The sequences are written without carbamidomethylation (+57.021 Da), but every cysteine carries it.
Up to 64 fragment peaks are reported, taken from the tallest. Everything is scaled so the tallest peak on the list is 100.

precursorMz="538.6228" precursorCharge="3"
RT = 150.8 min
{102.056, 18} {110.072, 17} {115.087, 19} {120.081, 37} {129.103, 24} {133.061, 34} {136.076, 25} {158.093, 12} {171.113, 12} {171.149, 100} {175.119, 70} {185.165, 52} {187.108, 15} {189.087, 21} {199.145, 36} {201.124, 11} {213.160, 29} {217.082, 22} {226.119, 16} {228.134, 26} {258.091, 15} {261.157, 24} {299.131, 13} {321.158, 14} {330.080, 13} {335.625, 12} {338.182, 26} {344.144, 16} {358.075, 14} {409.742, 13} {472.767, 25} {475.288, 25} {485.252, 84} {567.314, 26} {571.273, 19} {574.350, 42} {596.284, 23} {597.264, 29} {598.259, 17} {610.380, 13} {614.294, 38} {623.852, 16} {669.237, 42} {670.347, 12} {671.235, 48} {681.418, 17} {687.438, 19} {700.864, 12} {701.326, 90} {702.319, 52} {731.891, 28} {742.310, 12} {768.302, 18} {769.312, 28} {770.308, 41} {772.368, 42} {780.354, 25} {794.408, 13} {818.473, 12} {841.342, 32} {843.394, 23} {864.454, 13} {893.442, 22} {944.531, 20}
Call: LNVEDVPCIVTLNK
Probability: 90%
Competing matches: n/a
Modified residues: only the fixed ones
Elemental formula: C70H120N18O23S
Mass error: -1.8 ppm
Intensity explained: 15%
Bonds covered: 7 of 13
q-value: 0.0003
Protein match: Ribosomal RNA-processing protein 42 (EXOSC7, A0A8V0Z0X7)
Position in protein: 235-248
Taxon: Gallus gallus
Precursor neutral mass: 1612.847 Da
Labelled peaks:
immonium E: 102.056
y1-H2O: 129.103
b2: 228.134
y2: 261.157
y8++: 472.767
y4: 475.288
b5: 571.273
y5: 574.350
b6: 670.347
y6: 687.438
y8: 944.531

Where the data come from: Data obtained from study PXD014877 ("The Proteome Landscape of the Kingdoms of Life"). Conditions of this sample: organism: Gallus gallus; fraction: high-pH fraction 7. Proteolysis was carried out with trypsin. How were the spectra acquired? On Q Exactive, using HCD.